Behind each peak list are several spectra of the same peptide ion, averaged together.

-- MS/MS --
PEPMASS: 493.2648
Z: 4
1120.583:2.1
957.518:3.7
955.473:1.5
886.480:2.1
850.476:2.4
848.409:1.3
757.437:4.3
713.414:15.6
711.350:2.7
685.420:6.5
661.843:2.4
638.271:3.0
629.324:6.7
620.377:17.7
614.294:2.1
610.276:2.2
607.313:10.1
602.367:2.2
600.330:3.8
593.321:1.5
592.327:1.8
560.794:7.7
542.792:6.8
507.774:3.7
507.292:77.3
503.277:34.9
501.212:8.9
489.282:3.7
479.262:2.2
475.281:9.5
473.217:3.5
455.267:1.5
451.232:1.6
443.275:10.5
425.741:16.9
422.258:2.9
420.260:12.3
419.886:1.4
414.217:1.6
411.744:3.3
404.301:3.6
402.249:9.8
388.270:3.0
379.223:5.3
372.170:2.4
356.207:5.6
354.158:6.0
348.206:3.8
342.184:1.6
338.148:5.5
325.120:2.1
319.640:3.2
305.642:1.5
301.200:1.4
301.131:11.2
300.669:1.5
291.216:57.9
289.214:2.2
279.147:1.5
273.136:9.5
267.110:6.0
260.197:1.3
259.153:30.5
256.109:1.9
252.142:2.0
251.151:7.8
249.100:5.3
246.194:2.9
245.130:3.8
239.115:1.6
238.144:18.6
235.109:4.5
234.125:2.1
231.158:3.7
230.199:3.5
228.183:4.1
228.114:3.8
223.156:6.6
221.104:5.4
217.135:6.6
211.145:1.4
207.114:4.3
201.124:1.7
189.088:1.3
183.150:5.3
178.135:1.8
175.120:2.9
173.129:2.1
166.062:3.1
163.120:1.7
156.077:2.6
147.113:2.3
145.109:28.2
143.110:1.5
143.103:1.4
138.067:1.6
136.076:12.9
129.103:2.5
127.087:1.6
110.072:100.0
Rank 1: (itraq4)-NPFPLHYAEHISEK(itraq4), probability 0.99
Molecular formula: C86[13C]6H136N22[15N]2O24 | Cleavages seen: 13 of 13 | Stretches of unproven order: none
Explained peaks: 110.072 (imm(H)), 136.076 (imm(Y)), 145.109 (whole tag), 173.129 (int IS-CO), 183.150 (int PL-CO), 201.124 (int IS), 207.114 (int YA-CO), 211.145 (int PL), 217.135 (int PF-CO), 223.156 (int LH-CO), 231.158 (a1+), 235.109 (int YA), 239.115 (int EH-CO), 245.130 (int PF), 249.100 (int EH-H2O), 251.151 (int LH), 259.153 (b1+), 267.110 (int EH), 273.136 (int HY-CO), 291.216 (y1+), 301.131 (int HY), 338.148 (int AEH), 342.184 (int PFP), 348.206 (int PLH), 356.207 (b2+), 372.170 (int HYA), 379.223 (y5++), 402.249 (y2-H2O+), 414.217 (int LHY), 419.886 (y9+++), 420.260 (y2+), 425.741 (b6++), 451.232 (int AEHI), 455.267 (int PFPL), 475.281 (a3+), 479.262 (y7++), 489.282 (y3-H2O+), 501.212 (int HYAE), 503.277 (b3+), 507.292 (y3+), 542.792 (b8++), 560.794 (y8++), 592.327 (int PFPLH), 593.321 (int PFPLH isotope), 600.330 (b4+), 602.367 (y4-H2O+), 607.313 (b9++), 620.377 (y4+), 629.324 (y9++), 685.420 (a5+), 711.350 (int PLHYAE), 713.414 (b5+), 757.437 (y5+), 850.476 (b6+), 886.480 (y6+), 957.518 (y7+), 1120.583 (y8+)

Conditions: Organism: Plasmodium falciparum. Fragmentation was done with HCD.